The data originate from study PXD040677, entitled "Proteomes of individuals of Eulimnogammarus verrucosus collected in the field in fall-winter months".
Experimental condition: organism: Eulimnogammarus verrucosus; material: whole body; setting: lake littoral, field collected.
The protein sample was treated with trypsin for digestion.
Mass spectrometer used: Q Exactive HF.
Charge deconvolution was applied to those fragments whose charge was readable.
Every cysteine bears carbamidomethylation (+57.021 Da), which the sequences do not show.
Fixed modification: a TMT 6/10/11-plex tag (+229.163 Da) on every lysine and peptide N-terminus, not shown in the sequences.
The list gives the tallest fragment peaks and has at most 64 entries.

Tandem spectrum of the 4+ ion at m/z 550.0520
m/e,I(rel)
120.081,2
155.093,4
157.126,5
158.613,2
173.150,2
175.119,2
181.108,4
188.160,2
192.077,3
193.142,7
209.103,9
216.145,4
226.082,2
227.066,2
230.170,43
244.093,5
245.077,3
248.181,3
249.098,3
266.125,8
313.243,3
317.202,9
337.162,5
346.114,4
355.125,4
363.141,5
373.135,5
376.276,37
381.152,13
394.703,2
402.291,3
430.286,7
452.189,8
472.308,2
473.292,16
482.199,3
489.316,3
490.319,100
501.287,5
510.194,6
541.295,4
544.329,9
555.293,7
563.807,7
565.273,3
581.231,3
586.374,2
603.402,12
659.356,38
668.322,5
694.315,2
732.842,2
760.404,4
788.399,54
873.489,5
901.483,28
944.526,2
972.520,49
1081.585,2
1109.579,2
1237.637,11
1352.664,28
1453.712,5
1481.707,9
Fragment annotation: 181.108 int AH-CO, 209.103 int AH, 227.066 int DE-H2O, 230.170 intact tag, 244.093 int QD, 245.077 int DE, 266.125 int HQ, 317.202 b1+, 337.162 int AHQ, 355.125 int QDE-H2O, 373.135 int QDE, 376.276 y1+, 381.152 int HQD, 402.291 a2+, 430.286 b2+, 452.189 int AHQD, 472.308 y2-H2O+, 473.292 y2-NH3+, 490.319 y2+, 510.194 int HQDE, 544.329 b3+, 555.293 b8++, 586.374 y3-NH3+, 603.402 y3+, 659.356 b4+, 668.322 b10-NH3++, 732.842 b11-NH3++, 760.404 a5+, 788.399 b5+, 873.489 a6+, 901.483 b6+, 944.526 a7+, 972.520 b7+, 1081.585 a8+, 1109.579 b8+, 1237.637 b9+, 1352.664 b10+, 1453.712 a11+, 1481.707 b11+
ID: SLNDEIAHQDELINK
Conf.: 0.99
Also possible: nothing close
Mods: only the fixed ones; Formula: C89[13C]8H159N23[15N]2O32; Error: -0.1 ppm; Backbone bonds with an ion: 14 of 14; Residues whose order the peaks leave open: none